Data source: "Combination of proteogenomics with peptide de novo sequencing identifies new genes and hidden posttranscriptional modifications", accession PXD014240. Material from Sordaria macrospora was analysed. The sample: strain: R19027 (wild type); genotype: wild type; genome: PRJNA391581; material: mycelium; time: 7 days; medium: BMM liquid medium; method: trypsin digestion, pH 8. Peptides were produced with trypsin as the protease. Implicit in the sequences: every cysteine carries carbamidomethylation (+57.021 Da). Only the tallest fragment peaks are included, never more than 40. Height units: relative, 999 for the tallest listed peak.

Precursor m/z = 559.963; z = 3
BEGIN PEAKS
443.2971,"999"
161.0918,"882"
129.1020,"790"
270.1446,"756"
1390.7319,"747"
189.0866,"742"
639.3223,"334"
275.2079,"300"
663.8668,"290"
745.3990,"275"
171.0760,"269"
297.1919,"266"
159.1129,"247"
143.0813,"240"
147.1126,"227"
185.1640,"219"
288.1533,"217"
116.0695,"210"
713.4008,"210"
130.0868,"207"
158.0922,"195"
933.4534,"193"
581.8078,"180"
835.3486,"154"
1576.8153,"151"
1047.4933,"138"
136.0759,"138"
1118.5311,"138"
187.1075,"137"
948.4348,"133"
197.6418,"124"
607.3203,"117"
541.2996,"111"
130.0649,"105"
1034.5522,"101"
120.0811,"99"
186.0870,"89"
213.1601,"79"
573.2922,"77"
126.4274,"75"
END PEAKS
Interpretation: TSVLDQGHM(ox)LHPAKK
Certainty: high, 99%
Runners-up: none
Modified residues: oxidation on M9 | Calculated mass: 1676.8668 Da | Cleavages seen: 9 of 14 | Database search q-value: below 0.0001 | From protein: Uncharacterized protein (SMACR_02761, A0A8S8ZGV8) | Protein positions: 194-208 | Organism: Sordaria macrospora | Measured neutral mass: 1676.867 Da | Order taken from the database: G7-H11, P12-A13
Fragment assignments: 147.1126 [y1 +K], 275.2079 [y2 +K], 443.2971 [y4 +PA], 1034.5522 [y9], 581.8078 [y10++ +Q], 639.3223 [y11++ +D], 1390.7319 [y12 +L], 745.3990 [y13++ +V], 1576.8153 [y14 +S], 189.0866 [b2 +TS], 288.1533 [b3 +V], 129.1020 [y1-H2O], 130.0868 [y1-NH3], 573.2922 [y10-NH3++], 607.3203 [y11-CH4SO++], 713.4008 [y13-CH4SO++], 171.0760 [b2-H2O], 270.1446 [b3-H2O], 161.0918 [a2], 158.0922 [int QG-CO], 159.1129 [int SV-CO], 185.1640 [int VL-CO], 186.0870 [int QG], 187.1075 [int SV], 213.1601 [int VL], 297.1919 [int PAK]